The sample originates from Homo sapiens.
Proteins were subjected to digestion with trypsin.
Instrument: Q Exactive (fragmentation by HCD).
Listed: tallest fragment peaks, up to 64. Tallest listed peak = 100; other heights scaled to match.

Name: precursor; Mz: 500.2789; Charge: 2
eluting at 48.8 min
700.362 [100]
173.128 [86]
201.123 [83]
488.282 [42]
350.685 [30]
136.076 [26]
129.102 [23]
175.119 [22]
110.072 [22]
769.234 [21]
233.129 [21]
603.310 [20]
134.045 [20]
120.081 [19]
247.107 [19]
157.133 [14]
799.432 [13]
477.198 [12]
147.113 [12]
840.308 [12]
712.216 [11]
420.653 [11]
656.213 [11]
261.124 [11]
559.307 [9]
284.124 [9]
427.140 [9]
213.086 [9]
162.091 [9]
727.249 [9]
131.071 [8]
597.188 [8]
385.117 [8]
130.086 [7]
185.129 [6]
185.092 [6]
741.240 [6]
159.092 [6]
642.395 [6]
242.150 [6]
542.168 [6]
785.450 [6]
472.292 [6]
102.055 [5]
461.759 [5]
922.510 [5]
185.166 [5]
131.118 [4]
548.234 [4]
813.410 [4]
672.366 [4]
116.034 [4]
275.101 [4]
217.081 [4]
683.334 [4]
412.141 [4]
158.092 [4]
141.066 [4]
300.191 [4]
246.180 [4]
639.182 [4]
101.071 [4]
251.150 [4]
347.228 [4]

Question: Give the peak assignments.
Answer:
175.12  y1
488.28  y4
603.31  y5
700.36  y6
350.69  y6 2+
799.43  y7
201.12  b2
300.19  b3
158.09  y1-NH3
683.33  y6-NH3
173.13  a2
157.13  int. AL-CO
185.09  int. PD-CO
185.13  int. AL
213.09  int. PD
284.12  int. PDA
102.06  imm E

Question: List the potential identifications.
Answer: SLVPDALER (99%)

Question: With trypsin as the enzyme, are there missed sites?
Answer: No missed sites.

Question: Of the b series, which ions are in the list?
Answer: b2 and b3.